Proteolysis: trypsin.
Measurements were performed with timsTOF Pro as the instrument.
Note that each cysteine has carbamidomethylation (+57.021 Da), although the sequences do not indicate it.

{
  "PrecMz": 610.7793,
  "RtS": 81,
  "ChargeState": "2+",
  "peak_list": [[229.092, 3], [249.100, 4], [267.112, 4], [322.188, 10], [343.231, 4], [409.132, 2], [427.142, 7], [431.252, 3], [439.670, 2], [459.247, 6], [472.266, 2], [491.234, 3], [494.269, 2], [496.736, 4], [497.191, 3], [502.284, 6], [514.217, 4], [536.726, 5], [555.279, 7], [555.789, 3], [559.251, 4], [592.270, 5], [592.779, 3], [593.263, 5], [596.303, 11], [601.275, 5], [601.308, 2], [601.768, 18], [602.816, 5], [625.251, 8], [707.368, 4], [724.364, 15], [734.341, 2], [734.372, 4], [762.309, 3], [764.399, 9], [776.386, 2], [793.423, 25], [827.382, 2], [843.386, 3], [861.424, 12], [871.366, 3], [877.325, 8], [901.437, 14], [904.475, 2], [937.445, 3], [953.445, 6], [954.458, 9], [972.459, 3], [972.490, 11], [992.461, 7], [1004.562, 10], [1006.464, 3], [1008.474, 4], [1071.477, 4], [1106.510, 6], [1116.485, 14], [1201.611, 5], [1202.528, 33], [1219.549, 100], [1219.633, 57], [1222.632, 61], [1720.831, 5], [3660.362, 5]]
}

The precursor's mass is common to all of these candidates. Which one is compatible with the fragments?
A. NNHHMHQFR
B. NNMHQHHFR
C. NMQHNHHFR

Final answer: B, NNMHQHHFR.

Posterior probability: 0.99
Peak identities: b2 at 229.09, b4²⁺ at 249.10, y2 at 322.19, y3 at 459.25, y7²⁺ at 496.74, b4 at 497.19, y4 at 596.30, p-H2O²⁺ at 601.77, b5 at 625.25, y5 at 724.36, b6 at 762.31, y6 at 861.42, y7 at 992.46, y8 at 1106.51
Likely interfering peptide: EHCPSEHPVK (2+), giving y3 at 343.23, b3 at 427.14, y7 at 793.42, b7 at 877.33, y8 at 953.45